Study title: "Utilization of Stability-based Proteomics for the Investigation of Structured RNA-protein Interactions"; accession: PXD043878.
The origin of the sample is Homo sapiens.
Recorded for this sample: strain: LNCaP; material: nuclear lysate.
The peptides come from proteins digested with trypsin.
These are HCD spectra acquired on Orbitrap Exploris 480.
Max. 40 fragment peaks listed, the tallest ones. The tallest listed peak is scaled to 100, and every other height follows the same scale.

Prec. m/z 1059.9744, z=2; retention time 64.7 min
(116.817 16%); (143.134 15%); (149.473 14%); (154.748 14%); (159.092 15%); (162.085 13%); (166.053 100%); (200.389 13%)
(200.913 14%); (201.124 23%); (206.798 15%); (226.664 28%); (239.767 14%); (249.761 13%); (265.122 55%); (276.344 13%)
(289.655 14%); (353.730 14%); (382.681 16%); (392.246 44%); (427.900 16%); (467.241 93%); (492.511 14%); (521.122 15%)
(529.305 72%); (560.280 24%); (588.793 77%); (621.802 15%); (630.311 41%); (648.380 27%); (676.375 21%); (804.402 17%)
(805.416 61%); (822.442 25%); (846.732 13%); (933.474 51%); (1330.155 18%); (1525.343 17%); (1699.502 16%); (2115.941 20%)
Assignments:
imm W: 159.092
y1+: 166.053
y2-CH4SO+: 201.124
y2+: 265.122
b1+: 392.246
b2+: 529.305
b7++: 588.793
b8-H2O++: 630.311
a3+: 648.380
b3+: 676.375
b4+: 805.416
b5+: 933.474
Likeliest peptide: [TMTpro]-SHFEQWGTLTDC[Methylthio]VVM[Oxidation] [99%]
Mods: a TMTpro tag on the N-terminus, methylthio (MMTS) blocking on C12 and oxidation on M15
Formula: C86[13C]7H140N20[15N]2O28S3
Error: -9.6 ppm
Bond coverage: 8 of 14
Residues whose order the peaks leave open: W6-G7, T8-V13